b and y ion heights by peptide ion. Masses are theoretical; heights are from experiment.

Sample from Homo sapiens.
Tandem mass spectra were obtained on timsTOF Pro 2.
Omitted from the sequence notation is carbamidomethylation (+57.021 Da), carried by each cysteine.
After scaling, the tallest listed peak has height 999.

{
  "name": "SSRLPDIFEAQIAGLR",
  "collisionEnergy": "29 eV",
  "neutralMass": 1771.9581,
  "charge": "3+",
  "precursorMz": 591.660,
  "mass": [345.22,416.26,444.26,523.27,529.35,656.34,657.40,728.44,769.42,857.48,916.49,1004.55,1045.53,1116.57],
  "RelativeIntensity": [475,450,516,475,696,999,516,254,459,434,205,180,229,82],
  "ann": ["y3","y4","b4","b9^2","y5","b6","y6","y7","b7","y8","b8","y9","b9","b10"]
}

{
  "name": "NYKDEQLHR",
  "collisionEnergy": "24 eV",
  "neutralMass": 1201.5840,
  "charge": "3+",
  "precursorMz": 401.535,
  "mass": [312.18,425.26,463.25,544.78,553.32,650.28,682.36,797.39,925.48],
  "RelativeIntensity": [666,824,981,263,368,999,473,806,473],
  "ann": ["y2","y3","y7^2","y8^2","y4","b5","y5","y6","y7"]
}

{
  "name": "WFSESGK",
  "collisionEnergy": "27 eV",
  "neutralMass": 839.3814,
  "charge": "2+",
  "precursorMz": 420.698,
  "mass": [204.13,291.17,420.21,507.24,654.31,694.28],
  "RelativeIntensity": [588,999,551,644,765,691],
  "ann": ["y2","y3","y4","y5","y6","b6"]
}

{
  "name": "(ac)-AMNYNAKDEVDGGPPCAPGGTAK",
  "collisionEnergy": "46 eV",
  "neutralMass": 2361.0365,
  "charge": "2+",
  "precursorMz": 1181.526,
  "mass": [530.29,707.28,950.40,955.47,1069.51,1184.54,1293.54,1412.65],
  "RelativeIntensity": [128,999,577,256,717,359,615,589],
  "ann": ["y6","b6","b8","y10","y12","y13","b11","y15"]
}

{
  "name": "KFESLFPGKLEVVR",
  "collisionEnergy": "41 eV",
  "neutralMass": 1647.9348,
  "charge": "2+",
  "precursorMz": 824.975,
  "mass": [373.26,405.21,605.33,800.50,897.55,1044.62],
  "RelativeIntensity": [999,531,921,390,702,219],
  "ann": ["y3","b3","b5","y7","y8","y9"]
}